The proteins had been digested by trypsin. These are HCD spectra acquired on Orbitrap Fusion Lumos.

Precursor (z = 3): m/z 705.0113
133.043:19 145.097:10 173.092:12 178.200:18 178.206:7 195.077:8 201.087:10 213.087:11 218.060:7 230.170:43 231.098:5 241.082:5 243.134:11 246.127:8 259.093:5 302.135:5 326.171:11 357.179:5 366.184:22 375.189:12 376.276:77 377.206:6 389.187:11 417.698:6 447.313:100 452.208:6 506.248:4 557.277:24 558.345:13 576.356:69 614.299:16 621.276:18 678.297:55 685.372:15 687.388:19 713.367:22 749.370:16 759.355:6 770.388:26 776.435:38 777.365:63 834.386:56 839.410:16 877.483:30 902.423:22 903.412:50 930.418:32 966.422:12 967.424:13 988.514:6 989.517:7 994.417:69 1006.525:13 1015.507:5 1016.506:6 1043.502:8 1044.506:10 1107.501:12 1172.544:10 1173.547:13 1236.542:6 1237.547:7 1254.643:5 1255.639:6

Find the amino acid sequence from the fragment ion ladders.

The precursor at m/z 705.0113 with charge 3+ has a neutral mass of 2112.012 Da.

y series, C-terminal residue first, counted from water plus a proton (19.018):
y1 376.276: +357.258 = K(+229.16)
y2 447.313: +71.037 = A
y3 576.356: +129.043 = E
y5 776.435: +200.079 = tentatively A + E, order unknown
y6 877.483: +101.048 = T
y7 1006.525: +129.042 = E
From the last y ion to the whole peptide (MH+): 1106.49 = a gap that this step does not resolve

The b ladder begins at 1.007 (a proton) and is read from the N-terminus:
b1 377.206: +376.199 = M(+15.99) with the terminal +229.16
b2 506.248: +129.042 = E
b3 621.276: +115.028 = D
b4 678.297: +57.021 = G
b5 777.365: +99.068 = V
b6 834.386: +57.021 = G
b7 994.417: +160.031 = C(+57.02)
b8 1107.501: +113.084 = L/I
b9 1236.542: +129.041 = E

Together the steps give [TMT6plex]-M[Oxidation]EDGVGC[Carbamidomethyl]LET(200.079 Da)EAK[TMT6plex], with each open stretch written as its mass. Read L as L or I.

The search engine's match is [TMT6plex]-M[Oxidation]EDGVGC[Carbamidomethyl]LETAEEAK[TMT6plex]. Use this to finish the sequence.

200.079 = AE (calculated 200.080)
The whole peptide comes to 2112.012 Da, against 2112.012 measured.

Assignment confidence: 99%
Matched peaks: {"133.043": "immonium C(cam)", "145.097": "internal TA-CO", "173.092": "internal TA", "201.087": "internal AE", "213.087": "internal ET-H2O", "218.060": "internal GC[Carbamidomethyl]", "230.170": "tag ion", "231.098": "internal ET", "241.082": "internal EE-H2O", "243.134": "internal LE", "259.093": "internal EE", "302.135": "internal ETA", "376.276": "y1", "377.206": "b1", "447.313": "y2", "506.248": "b2", "557.277": "b3-CH4SO", "558.345": "y3-H2O", "576.356": "y3", "614.299": "b4-CH4SO", "621.276": "b3", "678.297": "b4", "687.388": "y4-H2O", "713.367": "b5-CH4SO", "749.370": "a5", "759.355": "b5-H2O", "770.388": "b6-CH4SO", "776.435": "y5", "777.365": "b5", "834.386": "b6", "877.483": "y6", "930.418": "b7-CH4SO", "966.422": "a7", "967.424": "a7 isotope", "988.514": "y7-H2O", "989.517": "y7-H2O isotope", "994.417": "b7", "1006.525": "y7", "1043.502": "b8-CH4SO", "1044.506": "b8-CH4SO isotope", "1107.501": "b8", "1172.544": "b9-CH4SO", "1173.547": "b9-CH4SO isotope", "1236.542": "b9", "1237.547": "b9 isotope"}